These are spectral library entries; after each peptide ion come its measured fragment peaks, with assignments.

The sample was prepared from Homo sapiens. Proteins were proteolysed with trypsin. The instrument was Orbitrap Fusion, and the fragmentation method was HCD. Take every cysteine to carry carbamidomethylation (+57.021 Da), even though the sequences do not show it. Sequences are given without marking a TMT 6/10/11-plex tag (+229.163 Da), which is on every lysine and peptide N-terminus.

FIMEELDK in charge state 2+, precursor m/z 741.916
120.0806; 2.8 "imm(F)"
169.1331; 1.9
171.0064; 1.9
173.1492; 3.2
175.1561; 5.2
186.1520; 2.5
188.1592; 7.8
199.0703; 2.0
206.1377; 2.0
217.1367; 3.1 "int. IM-CO"
226.2513; 6.6
226.2829; 14.4
229.1647; 2.8
230.1695; 100.0 "intact tag"
245.1298; 2.5 "int. IM"
248.1804; 7.7
261.0895; 2.2 "int. ME"
349.2429; 17.5 "a1"
376.2205; 3.8
376.2747; 50.0 "y1"
377.2354; 41.5 "b1"
448.6830; 1.8
462.3245; 9.4 "a2"
490.3195; 22.5 "b2"
491.3027; 14.2 "y2"
503.2110; 2.1 "int. IMEE"
540.3949; 2.0
575.3683; 2.0
582.8157; 2.1
593.3697; 2.5 "a3"
603.9644; 1.9
604.3856; 11.9 "y3"
607.2010; 2.0
621.3604; 13.3 "b3"
664.8835; 2.0
702.4272; 2.7
711.4281; 2.2
722.4089; 5.8 "a4"
733.4290; 10.7 "y4"
734.4221; 2.3
737.5912; 1.8
750.4012; 18.2 "b4"
851.4409; 4.2
854.7303; 2.0
862.4631; 11.7 "y5"
879.4425; 17.6 "b5"
992.5249; 8.0 "b6"
993.5099; 18.6 "y6"
994.5259; 4.0
1106.5813; 13.5 "y7"
1107.5548; 20.9 "b7"
1125.5612; 5.1
1253.6565; 5.9
1307.6708; 4.3
1324.7107; 8.1
1325.7047; 23.9
Confidence in the match: 99%

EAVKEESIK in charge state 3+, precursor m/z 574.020
155.1264; 3.5
159.1322; 3.4
173.1486; 5.9
175.1563; 5.8
176.1591; 6.2
186.1531; 5.2
188.1594; 5.0
226.2703; 19.7
230.1700; 66.3 "intact tag"
248.1817; 6.8
331.2159; 8.3 "a1"
359.2111; 14.8 "b1"
376.2747; 24.8 "y1"
430.2516; 14.1 "b2"
431.2485; 3.9
443.7887; 6.6 "b4^2"
489.3575; 6.7 "y2"
501.3193; 3.8 "a3"
508.3107; 10.5 "b5^2"
529.3173; 12.9 "b3"
546.3221; 5.1
558.8312; 5.6
568.0162; 5.1 "precursor-H2O^3"
576.3903; 16.7 "y3"
596.3710; 5.6 "y6^2"
602.3555; 6.1
616.3522; 14.0 "b7^2"
645.9033; 6.2 "y7^2"
658.9025; 5.0
672.8931; 6.7 "b8^2"
681.4194; 14.5 "y8^2"
681.9158; 18.9 "y8^2 M+1"
682.4088; 5.8
705.4323; 9.9 "y4"
706.4268; 5.2
745.9414; 19.3
772.9623; 5.4
773.4518; 9.0
780.9438; 4.5
781.4636; 32.3
781.9633; 92.2
782.1504; 5.4
782.4631; 100.0
834.4833; 13.4 "y5"
988.5400; 3.6
990.5517; 4.4
1034.6096; 4.0
1035.6030; 5.7
1075.5808; 4.5
1186.6571; 3.3
1187.6505; 5.6
1190.6539; 3.4
1204.7097; 4.3
1206.7134; 4.0
1333.7507; 4.3
1334.7566; 5.4
1387.7487; 3.5
1388.7798; 5.0
1389.7628; 3.4
1403.7828; 8.4
1405.7844; 21.8
1407.7887; 13.8
1409.8123; 14.0
1411.8174; 11.3
Confidence in the match: 99%

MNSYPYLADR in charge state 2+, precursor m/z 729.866
136.0753; 26.5 "imm(Y)"
158.0554; 3.5
158.0921; 12.0 "y1-NH3"
173.1487; 5.2
175.1185; 98.8 "y1"
188.1588; 8.3
224.1033; 5.6
226.2549; 16.4
226.2869; 17.4
229.1665; 4.6
230.1695; 100.0 "intact tag"
230.1969; 6.7
233.1279; 13.1 "int. YP-CO"
248.1797; 7.1
261.1231; 23.7 "int. YP"
273.1171; 12.1 "y2-NH3"
290.1458; 5.4 "y2"
329.2360; 4.3
333.1338; 4.1
333.2156; 22.0 "a1"
344.1553; 7.3 "y3-NH3"
349.1778; 7.3
361.2108; 16.3 "b1"
374.2071; 11.1 "int. PYL"
376.2755; 42.9
445.2460; 6.2 "int. PYLA"
447.2501; 6.0
474.2661; 5.8 "y4"
475.2533; 21.8 "b2"
527.2836; 4.1
531.3325; 9.4
534.2888; 11.1 "a3"
544.2744; 8.6 "b3-H2O"
546.3070; 4.0
560.2711; 6.1 "int. PYLAD"
562.2835; 36.6 "b3"
586.4129; 45.2
617.3406; 4.1
630.3982; 11.5
674.3528; 4.8
697.3506; 30.1 "a4"
707.3424; 3.8 "b4-H2O"
712.4513; 12.7
717.3522; 9.3 "y6-NH3"
721.3525; 7.3 "precursor-NH3^2"
725.3478; 58.8 "b4"
734.3854; 25.0 "y6"
897.4478; 8.0 "y7"
957.4642; 8.7 "a6"
984.4800; 12.8 "y8"
985.4696; 22.4 "b6"
1081.5018; 5.2
1098.5234; 25.6 "y9"
1229.5525; 10.3
1283.6088; 4.8
1284.5958; 12.5
1285.5785; 7.6
1300.5975; 14.9
1301.5911; 47.1
1303.5885; 30.1
1304.6008; 32.1
Confidence in the match: 99%

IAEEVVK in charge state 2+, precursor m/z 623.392
173.1487; 5.6
175.1556; 5.1
186.1516; 4.0
188.1592; 6.3
219.1500; 2.8
226.2639; 11.4
229.1670; 6.0
230.1697; 100.0 "intact tag"
248.1796; 4.4
262.1630; 3.0
273.2118; 6.3
315.2589; 13.0 "a1"
343.2531; 16.5 "b1"
345.1960; 18.3
362.2248; 2.8
375.2735; 5.4
376.2747; 67.6 "y1"
388.2374; 6.9
393.2322; 3.6
414.2904; 5.9 "b2"
459.2208; 7.0
460.2235; 66.7
475.3436; 28.0 "y2"
515.3386; 4.1 "a3"
543.3337; 6.5 "b3"
545.3116; 4.9
572.3121; 6.1
573.3067; 36.2
574.4078; 6.0 "y3"
575.3970; 5.8
576.3906; 38.3
602.3658; 3.8
614.3878; 2.8 "precursor-H2O^2"
614.8860; 3.2 "precursor-NH3^2"
615.3737; 5.7
644.3799; 12.6 "a4"
671.3731; 6.5
672.3743; 53.3 "b4"
675.4602; 17.6
703.4515; 6.0 "y4"
729.4004; 6.5
743.4434; 2.7 "a5"
745.4263; 3.8
755.4101; 12.7
771.4458; 13.7 "b5"
772.4335; 5.8
773.4241; 23.7
788.5399; 19.7
832.4998; 5.6 "y5"
854.4778; 8.8
870.5081; 4.5 "b6"
872.4894; 12.2
890.5014; 4.9
903.5494; 21.5
904.5374; 5.2
1017.6008; 3.0
1018.5951; 9.2
1071.6320; 4.1
1072.6141; 4.8
1075.6239; 2.9
1087.6392; 7.5
1088.6534; 18.2
1089.6382; 33.9
1090.6401; 49.5
Confidence in the match: 99%

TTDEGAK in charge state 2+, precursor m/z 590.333
155.1253; 9.0
156.1222; 9.6
159.1332; 8.7
172.6913; 6.5
173.1490; 11.2
176.1586; 12.0
183.4161; 5.8
188.1588; 7.7
226.2704; 46.6
230.1692; 100.0 "intact tag"
303.2224; 9.1 "a1"
331.2180; 18.5 "b1"
367.2694; 19.3
376.2735; 35.0 "y1"
411.2585; 8.7
446.2426; 13.0
472.3042; 6.1
504.3319; 20.2 "y3"
510.8250; 6.4
547.2900; 37.6 "b3"
581.3362; 7.6
633.3777; 25.9 "y4"
733.5336; 16.5
748.4008; 13.5 "y5"
776.3998; 8.8 "a6"
804.3860; 8.3 "b6"
949.6058; 13.7
1004.5541; 7.6
1006.6061; 12.0
1007.5123; 8.7
1020.6342; 43.4
1021.6194; 37.0
1023.6321; 50.3
1024.6594; 70.5
1025.5323; 29.0
1107.2065; 7.0
Confidence in the match: 98%